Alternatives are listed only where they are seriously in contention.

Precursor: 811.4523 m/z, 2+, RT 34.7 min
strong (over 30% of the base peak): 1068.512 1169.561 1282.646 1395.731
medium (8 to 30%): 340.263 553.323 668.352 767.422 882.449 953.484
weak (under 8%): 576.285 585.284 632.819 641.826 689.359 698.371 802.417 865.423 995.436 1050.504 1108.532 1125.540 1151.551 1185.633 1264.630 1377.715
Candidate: IIILTDADVDGAHIR
Match probability: 99%
Competing matches: n/a
Mods: none
Chemical formula: C71H120N20O23
Calculated mass: 1620.8835 Da
Error: +4.0 ppm
Share of listed intensity explained: 97%
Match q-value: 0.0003
Observed mass: 1620.890 Da
Order taken from the database: G11-R15
Labelled peaks:
m/z 340.263: b3
m/z 553.323: y5
m/z 585.284: y11^2
m/z 632.819: y12-18^2
m/z 641.826: y12^2
m/z 668.352: y6
m/z 689.359: y13-18^2
m/z 698.371: y13^2
m/z 767.422: y7
m/z 865.423: y8-17
m/z 882.449: y8
m/z 953.484: y9
m/z 1050.504: y10-18
m/z 1068.512: y10
m/z 1151.551: y11-18
m/z 1169.561: y11
m/z 1264.630: y12-18
m/z 1282.646: y12
m/z 1377.715: y13-18
m/z 1395.731: y13

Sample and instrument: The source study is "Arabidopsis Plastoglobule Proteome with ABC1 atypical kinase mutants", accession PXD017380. Species of origin: Arabidopsis thaliana. Sample conditions: strain: Col-0; time: 2.5 weeks growth; medium: soil, 16 hour photoperiod. Enzyme used for proteolysis: trypsin. Recorded on Q Exactive.